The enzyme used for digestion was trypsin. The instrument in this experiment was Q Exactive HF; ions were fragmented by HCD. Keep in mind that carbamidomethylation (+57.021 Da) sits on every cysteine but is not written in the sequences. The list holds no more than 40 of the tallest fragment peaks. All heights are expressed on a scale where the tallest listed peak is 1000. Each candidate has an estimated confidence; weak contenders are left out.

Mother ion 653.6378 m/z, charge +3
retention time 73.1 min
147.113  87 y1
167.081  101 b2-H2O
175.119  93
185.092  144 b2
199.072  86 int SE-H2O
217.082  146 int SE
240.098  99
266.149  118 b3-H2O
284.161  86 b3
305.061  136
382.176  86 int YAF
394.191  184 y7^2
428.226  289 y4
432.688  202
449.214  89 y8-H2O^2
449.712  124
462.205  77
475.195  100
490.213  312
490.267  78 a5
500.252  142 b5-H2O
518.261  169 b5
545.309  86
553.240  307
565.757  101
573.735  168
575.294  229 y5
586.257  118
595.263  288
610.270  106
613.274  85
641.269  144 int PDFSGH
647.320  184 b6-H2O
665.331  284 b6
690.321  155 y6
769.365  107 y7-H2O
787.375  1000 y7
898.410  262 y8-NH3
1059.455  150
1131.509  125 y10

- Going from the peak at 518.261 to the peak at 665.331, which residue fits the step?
  Measured gap 147.070 versus residue mass 147.068: a match to phenylalanine (F).

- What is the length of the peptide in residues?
  17 residues.

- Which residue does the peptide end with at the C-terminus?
  Lysine, symbol K.

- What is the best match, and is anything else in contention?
  1) PSVYAFYSEQPDFSGHK (confident)

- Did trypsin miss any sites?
  None present.

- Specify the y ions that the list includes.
  y1, y4, y5, y6, y7 and y10.